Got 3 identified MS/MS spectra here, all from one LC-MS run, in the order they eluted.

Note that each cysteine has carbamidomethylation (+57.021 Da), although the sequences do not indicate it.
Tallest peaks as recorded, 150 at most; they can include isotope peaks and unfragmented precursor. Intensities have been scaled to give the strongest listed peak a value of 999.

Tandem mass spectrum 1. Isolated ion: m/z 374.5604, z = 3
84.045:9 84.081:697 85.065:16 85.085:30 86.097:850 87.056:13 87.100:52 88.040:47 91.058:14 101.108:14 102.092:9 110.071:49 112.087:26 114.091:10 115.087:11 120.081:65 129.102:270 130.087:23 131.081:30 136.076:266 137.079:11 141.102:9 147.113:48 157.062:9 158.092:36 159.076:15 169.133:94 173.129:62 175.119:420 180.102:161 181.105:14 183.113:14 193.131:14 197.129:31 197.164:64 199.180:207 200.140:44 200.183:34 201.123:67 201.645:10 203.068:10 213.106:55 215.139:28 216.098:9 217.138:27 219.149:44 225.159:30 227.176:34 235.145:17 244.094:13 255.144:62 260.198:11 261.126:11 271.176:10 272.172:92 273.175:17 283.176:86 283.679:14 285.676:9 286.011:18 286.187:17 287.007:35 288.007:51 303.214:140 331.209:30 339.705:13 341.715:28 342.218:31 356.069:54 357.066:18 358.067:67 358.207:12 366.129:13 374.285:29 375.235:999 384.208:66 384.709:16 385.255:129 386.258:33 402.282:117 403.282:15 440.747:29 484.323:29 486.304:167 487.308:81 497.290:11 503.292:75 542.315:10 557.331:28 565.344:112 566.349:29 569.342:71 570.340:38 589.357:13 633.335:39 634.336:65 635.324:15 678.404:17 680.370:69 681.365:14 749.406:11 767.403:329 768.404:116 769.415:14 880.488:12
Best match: KLISDYVKR
Reliability: 0.99
Could also be: none
Elemental formula: C51H88N14O14
Calculated monoisotopic mass: 1120.6604 Da
Backbone bonds with an ion: 8 of 8
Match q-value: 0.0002
Measured neutral mass: 1120.659 Da
Ions assigned:
84.081  imm(K-NH3)
85.085  imm(K-NH3) 13C
86.097  imm(L/I)
87.100  imm(L/I) 13C
88.040  imm(D)
101.108  a1
112.087  imm(R-NH3)
136.076  imm(Y)
137.079  imm(Y) 13C
158.092  y1-NH3
169.133  b3-H2O 2+
173.129  IS-CO internal
175.119  y1
183.113  IS-H2O internal
193.131  y3-NH3 2+
199.180  LI-CO internal
200.183  LI-CO internal 13C
201.123  IS internal
201.645  y3 2+
203.068  SD internal
225.159  b2-NH3
227.176  LI internal
283.176  y4 2+
283.679  y4 2+ 13C
286.187  y2-NH3
303.214  y2
366.129  SDY internal
384.208  y6 2+
384.709  y6 2+ 13C
385.255  y3-NH3
386.258  y3-NH3 13C
402.282  y3
403.282  y3 13C
440.747  y7 2+
497.290  y8 2+
557.331  b5
565.344  y4
566.349  y4 13C
680.370  y5
767.403  y6
768.404  y6 13C
880.488  y7

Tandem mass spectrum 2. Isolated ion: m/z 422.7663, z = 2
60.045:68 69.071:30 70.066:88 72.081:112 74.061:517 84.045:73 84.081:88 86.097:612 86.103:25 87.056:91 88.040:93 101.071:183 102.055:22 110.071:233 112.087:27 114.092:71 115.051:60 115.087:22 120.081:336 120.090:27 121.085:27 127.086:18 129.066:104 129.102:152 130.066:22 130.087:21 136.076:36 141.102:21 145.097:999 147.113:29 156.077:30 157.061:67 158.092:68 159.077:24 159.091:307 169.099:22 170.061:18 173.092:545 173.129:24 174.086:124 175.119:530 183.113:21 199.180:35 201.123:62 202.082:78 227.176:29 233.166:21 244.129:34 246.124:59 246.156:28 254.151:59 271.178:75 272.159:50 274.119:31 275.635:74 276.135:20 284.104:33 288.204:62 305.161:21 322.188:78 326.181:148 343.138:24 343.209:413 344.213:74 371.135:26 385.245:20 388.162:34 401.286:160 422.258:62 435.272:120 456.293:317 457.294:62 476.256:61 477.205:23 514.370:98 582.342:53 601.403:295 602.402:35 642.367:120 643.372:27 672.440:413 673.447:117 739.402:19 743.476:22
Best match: TAASIILR
Reliability: 0.99
Could also be: none
Elemental formula: C37H69N11O11
Calculated monoisotopic mass: 843.5178 Da
Backbone bonds with an ion: 7 of 7
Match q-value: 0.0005
Measured neutral mass: 843.518 Da
Ions assigned:
60.045  imm(S)
74.061  a1
86.097  imm(L/I)
112.087  imm(R-NH3)
145.097  a2
158.092  y1-NH3
159.077  AS internal
173.092  b2
173.129  SI-CO internal
175.119  y1
183.113  SI-H2O internal
199.180  II-CO internal
201.123  SI internal
227.176  II internal
244.129  b3
254.151  ASI-H2O internal
271.178  y2-NH3
272.159  ASI internal
288.204  y2
385.245  ASII internal
401.286  y3
514.370  y4
601.403  y5
602.402  y5 13C
672.440  y6
673.447  y6 13C
743.476  y7

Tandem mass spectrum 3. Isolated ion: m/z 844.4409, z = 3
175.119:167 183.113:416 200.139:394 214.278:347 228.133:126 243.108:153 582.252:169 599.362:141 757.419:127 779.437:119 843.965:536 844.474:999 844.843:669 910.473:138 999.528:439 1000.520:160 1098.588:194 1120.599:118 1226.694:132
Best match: QVNQELFDM[Oxidation]ALKVNQASPAQRK
Reliability: 0.90
Could also be: none
Elemental formula: C108H179N33O35S
Calculated monoisotopic mass: 2530.2962 Da
Backbone bonds with an ion: 8 of 21
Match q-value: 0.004
Measured neutral mass: 2530.301 Da
Ions assigned:
200.139  a2
228.133  b2
243.108  NQ internal
582.252  b5-NH3
599.362  y5
757.419  y7
779.437  y14 2+
910.473  y16 2+
999.528  y9
1098.588  y10
1226.694  y11

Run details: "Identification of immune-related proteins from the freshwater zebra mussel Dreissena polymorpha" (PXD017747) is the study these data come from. The sample was taken from Dreissena polymorpha. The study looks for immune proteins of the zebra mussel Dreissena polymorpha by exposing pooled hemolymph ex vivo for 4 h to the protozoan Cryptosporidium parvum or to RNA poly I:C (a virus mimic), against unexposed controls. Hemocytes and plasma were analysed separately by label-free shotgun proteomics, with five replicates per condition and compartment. Digestion of the proteins employed trypsin. Spectrometer: Q Exactive HF.